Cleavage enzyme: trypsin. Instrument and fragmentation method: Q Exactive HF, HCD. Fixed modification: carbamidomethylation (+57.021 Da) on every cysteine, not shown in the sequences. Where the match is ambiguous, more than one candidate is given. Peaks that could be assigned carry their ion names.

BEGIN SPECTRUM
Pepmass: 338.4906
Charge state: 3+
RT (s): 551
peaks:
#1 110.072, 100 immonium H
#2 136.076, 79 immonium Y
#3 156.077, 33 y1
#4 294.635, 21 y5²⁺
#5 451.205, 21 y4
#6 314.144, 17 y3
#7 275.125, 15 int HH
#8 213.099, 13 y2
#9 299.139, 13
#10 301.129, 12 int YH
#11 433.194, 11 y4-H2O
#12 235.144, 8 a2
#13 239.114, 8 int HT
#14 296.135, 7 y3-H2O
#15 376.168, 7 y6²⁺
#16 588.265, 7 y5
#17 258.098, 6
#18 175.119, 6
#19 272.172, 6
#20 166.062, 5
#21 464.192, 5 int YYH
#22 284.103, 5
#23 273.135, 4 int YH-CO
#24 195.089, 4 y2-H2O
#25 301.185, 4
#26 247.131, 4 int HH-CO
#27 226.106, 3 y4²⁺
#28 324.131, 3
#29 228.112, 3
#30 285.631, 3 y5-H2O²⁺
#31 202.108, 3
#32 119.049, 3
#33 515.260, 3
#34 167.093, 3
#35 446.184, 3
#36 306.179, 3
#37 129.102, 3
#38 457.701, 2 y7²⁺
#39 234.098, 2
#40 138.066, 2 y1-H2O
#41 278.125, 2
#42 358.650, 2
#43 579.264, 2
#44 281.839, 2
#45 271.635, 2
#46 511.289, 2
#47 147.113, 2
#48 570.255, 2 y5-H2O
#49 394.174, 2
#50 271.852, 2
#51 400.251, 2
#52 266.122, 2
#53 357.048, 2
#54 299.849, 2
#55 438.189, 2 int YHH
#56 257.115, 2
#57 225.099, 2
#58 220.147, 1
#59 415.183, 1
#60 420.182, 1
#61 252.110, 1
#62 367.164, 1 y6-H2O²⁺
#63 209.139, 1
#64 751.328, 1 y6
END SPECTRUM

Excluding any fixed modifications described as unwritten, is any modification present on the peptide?
Negative.

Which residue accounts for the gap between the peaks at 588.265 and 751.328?
Delta = 163.063; match: tyrosine (Y) (residue mass 163.063).

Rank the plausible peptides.
VYYHHTGH
Reliability: almost certain, 99%
Competing matches: n/a